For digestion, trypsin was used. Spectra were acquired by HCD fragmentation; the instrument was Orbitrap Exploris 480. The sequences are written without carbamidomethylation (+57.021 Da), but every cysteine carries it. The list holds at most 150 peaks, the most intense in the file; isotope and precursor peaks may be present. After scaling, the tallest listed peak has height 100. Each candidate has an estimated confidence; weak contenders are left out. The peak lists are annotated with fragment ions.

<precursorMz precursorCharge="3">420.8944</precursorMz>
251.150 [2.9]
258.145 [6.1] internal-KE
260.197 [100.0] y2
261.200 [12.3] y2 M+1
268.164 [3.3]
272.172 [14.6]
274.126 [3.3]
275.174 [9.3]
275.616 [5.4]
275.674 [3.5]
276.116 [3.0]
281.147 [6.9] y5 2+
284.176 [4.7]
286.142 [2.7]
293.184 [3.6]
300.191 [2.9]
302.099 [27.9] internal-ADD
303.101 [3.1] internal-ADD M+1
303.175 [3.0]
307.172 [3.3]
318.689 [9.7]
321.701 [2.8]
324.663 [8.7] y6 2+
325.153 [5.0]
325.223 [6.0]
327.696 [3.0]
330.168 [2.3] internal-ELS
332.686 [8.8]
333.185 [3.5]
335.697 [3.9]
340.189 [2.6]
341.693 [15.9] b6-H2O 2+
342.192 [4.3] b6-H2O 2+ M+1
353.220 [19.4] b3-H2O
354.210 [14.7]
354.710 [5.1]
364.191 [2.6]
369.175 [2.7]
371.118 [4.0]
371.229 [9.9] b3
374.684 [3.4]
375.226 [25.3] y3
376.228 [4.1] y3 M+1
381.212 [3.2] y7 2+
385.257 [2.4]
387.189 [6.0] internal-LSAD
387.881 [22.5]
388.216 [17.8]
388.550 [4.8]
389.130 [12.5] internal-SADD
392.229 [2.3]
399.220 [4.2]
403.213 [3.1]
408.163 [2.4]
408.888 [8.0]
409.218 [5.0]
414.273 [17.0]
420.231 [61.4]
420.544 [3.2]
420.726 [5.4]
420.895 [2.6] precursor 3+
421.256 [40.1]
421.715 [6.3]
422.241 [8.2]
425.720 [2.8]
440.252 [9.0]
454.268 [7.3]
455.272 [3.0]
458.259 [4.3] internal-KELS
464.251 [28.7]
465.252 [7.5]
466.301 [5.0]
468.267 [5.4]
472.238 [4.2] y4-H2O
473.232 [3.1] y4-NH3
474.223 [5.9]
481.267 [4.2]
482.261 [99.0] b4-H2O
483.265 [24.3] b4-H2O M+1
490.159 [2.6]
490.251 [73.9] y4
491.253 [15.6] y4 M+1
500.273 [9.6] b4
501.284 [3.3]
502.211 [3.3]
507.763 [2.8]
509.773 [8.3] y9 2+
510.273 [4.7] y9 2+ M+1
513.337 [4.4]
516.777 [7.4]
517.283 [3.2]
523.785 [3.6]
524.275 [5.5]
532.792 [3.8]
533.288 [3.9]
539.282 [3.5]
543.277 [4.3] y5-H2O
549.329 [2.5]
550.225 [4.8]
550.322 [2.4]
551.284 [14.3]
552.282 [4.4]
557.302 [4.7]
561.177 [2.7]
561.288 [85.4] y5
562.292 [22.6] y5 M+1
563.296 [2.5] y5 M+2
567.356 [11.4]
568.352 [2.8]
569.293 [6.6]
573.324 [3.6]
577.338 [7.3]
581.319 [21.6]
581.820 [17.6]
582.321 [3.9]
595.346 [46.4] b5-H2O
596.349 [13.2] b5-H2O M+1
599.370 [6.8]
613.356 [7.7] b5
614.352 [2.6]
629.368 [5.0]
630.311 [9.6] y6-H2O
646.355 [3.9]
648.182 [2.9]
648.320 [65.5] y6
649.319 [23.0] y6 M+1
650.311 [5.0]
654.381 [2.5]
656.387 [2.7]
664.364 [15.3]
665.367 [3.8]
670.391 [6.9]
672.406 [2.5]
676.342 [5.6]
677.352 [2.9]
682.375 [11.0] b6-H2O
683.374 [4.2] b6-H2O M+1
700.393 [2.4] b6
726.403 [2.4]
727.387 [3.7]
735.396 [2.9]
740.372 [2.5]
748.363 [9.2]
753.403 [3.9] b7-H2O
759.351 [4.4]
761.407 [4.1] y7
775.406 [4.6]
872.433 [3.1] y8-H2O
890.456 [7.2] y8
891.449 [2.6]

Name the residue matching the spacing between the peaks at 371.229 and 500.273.
Difference 129.044, in line with glutamate (E) (residue mass 129.043).

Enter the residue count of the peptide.
11 residues in total.

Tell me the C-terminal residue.
Residue: lysine (K).

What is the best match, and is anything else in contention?
ELKELSADDLK
Confidence: very strong

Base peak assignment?
m/z 260.197: y2, the last 2 residues (LK), charge 1+.

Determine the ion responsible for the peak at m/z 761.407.
m/z 761.407 is assigned as y7, that is, the last 7 residues (LSADDLK), charge 1+.